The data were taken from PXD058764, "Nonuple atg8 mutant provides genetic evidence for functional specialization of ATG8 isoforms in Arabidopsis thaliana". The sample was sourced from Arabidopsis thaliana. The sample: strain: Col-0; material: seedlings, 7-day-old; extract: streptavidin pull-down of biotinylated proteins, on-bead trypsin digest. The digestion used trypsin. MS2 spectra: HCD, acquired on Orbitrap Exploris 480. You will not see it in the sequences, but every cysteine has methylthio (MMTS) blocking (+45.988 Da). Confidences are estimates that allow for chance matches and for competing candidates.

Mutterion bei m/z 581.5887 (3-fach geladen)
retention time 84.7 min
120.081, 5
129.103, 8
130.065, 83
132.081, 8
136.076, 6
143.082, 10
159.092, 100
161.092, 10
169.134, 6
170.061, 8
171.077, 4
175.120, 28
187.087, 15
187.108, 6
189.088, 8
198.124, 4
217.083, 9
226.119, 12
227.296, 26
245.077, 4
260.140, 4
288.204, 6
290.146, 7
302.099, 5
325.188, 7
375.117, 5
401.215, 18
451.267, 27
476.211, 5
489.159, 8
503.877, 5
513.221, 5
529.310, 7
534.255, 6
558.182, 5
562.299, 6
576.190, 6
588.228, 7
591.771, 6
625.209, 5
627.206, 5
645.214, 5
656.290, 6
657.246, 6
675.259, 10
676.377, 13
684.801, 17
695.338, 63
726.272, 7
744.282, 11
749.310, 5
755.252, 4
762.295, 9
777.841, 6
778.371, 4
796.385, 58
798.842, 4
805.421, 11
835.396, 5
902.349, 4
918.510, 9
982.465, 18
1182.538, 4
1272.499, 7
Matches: {"STWGEDCLEFKPER": "99%"}
Formula: C75H111N19O25S2; Error: +0.2 ppm; Share of listed intensity explained: 33%; Backbone bonds with an ion: 11 of 13; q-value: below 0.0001
Peak labels:
120.081,F immonium
159.092,W immonium
161.092,a2
171.077,b2-H2O
175.120,y1
189.088,b2
302.099,int GED
401.215,y3
529.310,y4
534.255,y8^2
591.771,y9^2
656.290,y10^2
676.377,y5
684.801,y11^2
777.841,y12^2
805.421,y6
918.510,y7
1182.538,y9